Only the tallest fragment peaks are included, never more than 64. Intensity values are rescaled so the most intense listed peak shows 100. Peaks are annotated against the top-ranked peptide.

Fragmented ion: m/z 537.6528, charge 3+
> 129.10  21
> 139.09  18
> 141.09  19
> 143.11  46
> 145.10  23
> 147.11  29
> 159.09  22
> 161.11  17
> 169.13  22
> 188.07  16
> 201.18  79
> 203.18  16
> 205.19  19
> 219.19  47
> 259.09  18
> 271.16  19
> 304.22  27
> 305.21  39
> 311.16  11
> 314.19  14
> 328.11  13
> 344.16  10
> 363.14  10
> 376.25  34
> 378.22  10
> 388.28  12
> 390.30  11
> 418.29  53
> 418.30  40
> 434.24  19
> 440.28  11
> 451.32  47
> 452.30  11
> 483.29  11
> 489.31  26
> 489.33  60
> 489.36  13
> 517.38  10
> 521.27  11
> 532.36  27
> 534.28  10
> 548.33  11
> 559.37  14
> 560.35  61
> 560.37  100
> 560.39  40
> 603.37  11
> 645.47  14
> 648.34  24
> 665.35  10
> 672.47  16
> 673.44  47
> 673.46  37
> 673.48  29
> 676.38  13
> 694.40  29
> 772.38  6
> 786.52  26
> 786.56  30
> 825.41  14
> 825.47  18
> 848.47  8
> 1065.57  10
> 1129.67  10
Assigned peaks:
390.30 → a1
418.30 → b1
451.32 → y1
489.33 → b2
532.36 → a3
548.33 → y2-NH3
560.37 → b3
645.47 → a4
673.46 → b4
676.38 → y3-H2O
694.40 → y3
786.52 → b5
825.47 → y4
Proposed peptide: (itraq8)-LAALLMENK(itraq8)
How sure: 0.99
Elemental formula: C58[13C]14H127N17[15N]2O19S
Monoisotopic mass: 1609.9687 Da
Mass error: -19.9 ppm
Explained intensity: 28%
Precursor neutral mass: 1609.937 Da
Residues the ladder does not order: E7-N8

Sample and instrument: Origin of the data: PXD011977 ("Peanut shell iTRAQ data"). The sample originates from Arachis hypogaea. Recorded for this sample: run type: fraction series; material: shell; extract: high-pH reversed-phase peptide fraction; itraq channels: mixed treatment conditions. Enzyme used for proteolysis: trypsin. Mass spectrometer used: TripleTOF 5600.